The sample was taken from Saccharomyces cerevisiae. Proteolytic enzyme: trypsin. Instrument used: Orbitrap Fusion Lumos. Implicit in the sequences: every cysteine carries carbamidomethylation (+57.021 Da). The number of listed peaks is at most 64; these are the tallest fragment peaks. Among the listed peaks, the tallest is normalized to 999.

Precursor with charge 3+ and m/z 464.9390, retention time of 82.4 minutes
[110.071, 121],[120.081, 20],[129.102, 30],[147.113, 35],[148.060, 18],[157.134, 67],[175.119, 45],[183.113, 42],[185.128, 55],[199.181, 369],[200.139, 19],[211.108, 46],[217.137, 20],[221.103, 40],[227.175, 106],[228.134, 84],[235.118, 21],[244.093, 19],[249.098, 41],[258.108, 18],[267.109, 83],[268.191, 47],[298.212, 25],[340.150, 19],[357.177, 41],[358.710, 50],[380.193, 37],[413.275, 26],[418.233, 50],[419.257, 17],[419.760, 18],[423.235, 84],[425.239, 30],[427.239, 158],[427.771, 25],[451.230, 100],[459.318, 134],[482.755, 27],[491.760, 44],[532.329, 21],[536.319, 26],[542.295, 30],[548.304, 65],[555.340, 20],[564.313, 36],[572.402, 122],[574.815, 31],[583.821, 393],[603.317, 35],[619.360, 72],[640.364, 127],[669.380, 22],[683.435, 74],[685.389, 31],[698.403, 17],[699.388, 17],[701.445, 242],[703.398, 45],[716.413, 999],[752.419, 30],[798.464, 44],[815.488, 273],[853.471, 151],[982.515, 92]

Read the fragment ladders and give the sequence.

Neutral precursor mass: 1391.795 Da, from m/z 464.9390 at charge 3+.

With water plus a proton (19.018) as the starting point, the y ladder from the C-terminus reads:
y1 175.119: +156.101 = R
y? 532.329: +357.210 = an open gap
y? 619.360: +87.031 = S
y? 716.413: +97.053 = P
y? 853.471: +137.058 = H
y? 982.515: +129.044 = E
From the final y ion to the whole peptide (MH+): 410.29 = an open gap

b ions read from the N-terminal end; the starting point is a proton (1.007):
b2 227.175: +226.168 = a mass that would fit L/I + L/I
b3 298.212: +71.037 = A

Between the cleavages of b 298.212 and y 982.515, by the precursor mass: 113.08 = L/I

So far the sequence reads (226.168 Da)ALEHPS(357.210 Da)R, with masses in place of the unread parts. Mass does not tell L from I, so L stands for either.

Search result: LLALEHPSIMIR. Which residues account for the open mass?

LL accounts for the 226.168 gap (calc. 226.168).
IMI accounts for the 357.210 gap (calc. 357.209).
The peptide's calculated mass is 1391.796 Da.

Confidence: 99%
Assignments: 110.07 = H immonium | 157.13 = int(LA-CO) | 175.12 = y1 | 185.13 = int(LA) | 199.18 = a2 | 227.18 = b2 | 235.12 = int(HP) | 249.10 = int(EH-H2O) | 267.11 = int(EH) | 298.21 = b3 | 358.71 = y6^2+ | 380.19 = int(LEH) | 418.23 = y7-H2O^2+ | 427.24 = y7^2+ | 451.23 = int(ALEH) | 482.76 = y8-H2O^2+ | 491.76 = y8^2+ | 532.33 = y4 | 548.30 = y9^2+ | 574.82 = y10-H2O^2+ | 583.82 = y10^2+ | 619.36 = y5 | 640.36 = y11^2+ | 698.40 = y6-H2O | 699.39 = y6-NH3 | 716.41 = y6 | 853.47 = y7 | 982.52 = y8